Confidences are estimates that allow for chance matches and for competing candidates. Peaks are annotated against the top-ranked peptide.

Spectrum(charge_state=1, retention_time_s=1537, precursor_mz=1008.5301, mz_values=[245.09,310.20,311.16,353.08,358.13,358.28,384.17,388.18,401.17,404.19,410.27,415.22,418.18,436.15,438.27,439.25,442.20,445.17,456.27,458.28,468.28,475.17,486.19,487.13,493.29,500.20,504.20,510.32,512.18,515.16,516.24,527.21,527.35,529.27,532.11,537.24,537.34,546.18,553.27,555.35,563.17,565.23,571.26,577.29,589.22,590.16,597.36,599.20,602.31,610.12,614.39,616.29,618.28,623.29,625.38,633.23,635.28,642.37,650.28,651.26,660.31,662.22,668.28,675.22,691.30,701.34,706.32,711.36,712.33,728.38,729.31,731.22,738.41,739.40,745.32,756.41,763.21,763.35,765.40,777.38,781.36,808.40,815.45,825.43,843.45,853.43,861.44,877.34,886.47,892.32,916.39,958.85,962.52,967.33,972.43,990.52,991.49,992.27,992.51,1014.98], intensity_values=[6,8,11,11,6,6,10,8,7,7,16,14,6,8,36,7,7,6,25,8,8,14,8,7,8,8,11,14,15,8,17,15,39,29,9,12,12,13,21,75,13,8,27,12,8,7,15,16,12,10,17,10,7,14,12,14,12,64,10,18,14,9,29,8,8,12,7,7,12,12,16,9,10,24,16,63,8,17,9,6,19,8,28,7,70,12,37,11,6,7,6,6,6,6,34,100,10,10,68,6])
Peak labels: y6 (668.28) | y7 +L (781.36) | b4 (456.27) | b5 +V (555.35) | b6 +S (642.37) | b7 +N (756.41) | b8 +S (843.45) | y6-NH3 (651.26) | y7-H2O (763.35) | b4-H2O (438.27) | b4-NH3 (439.25) | b5-H2O (537.34) | b7-H2O (738.41) | b7-NH3 (739.40) | b8-H2O (825.43) | a5 (527.35) | a6 (614.39) | a8 (815.45) | precursor-H2O (990.52) | precursor-NH3 (991.49) | int(VSNS) (388.18) | int(LDVS) (415.22)
Match: KVLDVSNSF, 0.99
Modified residues: none; Formula: C45H73N11O15; Monoisotopic mass: 1007.5288 Da; Precursor mass error: -5.9 ppm; Intensity explained: 43%; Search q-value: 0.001; Protein: 26S proteasome non-ATPase regulatory subunit 7 (PSMD7, P51665); Protein positions: 46-54; Organism: Homo sapiens; Precursor neutral mass: 1007.523 Da; Residues the ladder does not order: K1-V2

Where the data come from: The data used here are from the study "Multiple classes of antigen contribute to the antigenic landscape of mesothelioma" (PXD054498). Sample origin: Homo sapiens. Conditions of this sample: material: pleural effusion cells; clinical group: epithelioid malignant pleural mesothelioma; extract: HLA class I peptides (W6/32 immunoprecipitation). Protease digestion: not performed. Which instrument? Bruker Daltonics timsTOF series.